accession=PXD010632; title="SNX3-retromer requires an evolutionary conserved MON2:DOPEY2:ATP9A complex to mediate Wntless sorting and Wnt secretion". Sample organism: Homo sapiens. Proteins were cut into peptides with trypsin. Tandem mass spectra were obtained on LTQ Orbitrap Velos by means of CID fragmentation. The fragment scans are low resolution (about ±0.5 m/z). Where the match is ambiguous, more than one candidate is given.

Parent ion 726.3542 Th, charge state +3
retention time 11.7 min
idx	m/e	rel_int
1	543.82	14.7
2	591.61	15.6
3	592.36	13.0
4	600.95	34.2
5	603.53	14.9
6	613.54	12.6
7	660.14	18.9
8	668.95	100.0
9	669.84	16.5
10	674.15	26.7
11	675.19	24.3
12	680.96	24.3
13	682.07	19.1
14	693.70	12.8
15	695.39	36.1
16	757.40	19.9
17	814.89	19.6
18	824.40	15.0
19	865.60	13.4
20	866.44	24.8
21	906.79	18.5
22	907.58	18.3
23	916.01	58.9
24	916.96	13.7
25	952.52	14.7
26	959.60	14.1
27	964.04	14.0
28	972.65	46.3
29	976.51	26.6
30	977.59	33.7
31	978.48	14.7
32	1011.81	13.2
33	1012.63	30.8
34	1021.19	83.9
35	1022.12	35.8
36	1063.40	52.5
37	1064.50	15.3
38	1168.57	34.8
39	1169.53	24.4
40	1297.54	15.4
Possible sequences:
1) K[Label:13C(6)15N(2)]PLTTSGFHHSEEGTSSSGSK[Label:13C(6)15N(2)], probability 99%
Explained intensity: 41%
Source protein: Centrosomal protein of 170 kDa (CEP170, Q5SW79)
Protein positions: 561-581
Protein's organism: Homo sapiens
Observed mass: 2176.041 Da
Residues the ladder does not order: S6-H9, E12-K21
Fragment ions: y16^3+ (543.82), y12^2+ (600.95), y16^2+ (814.89), y17^2+ (865.60), y18^2+ (916.01), b9-18 or b19-18^2+ (959.60), y19^2+ (972.65), y10 (976.51), b9 (977.59), b9 isotope (978.48), y20^2+ (1021.19), y11 (1063.40), y11 isotope (1064.50)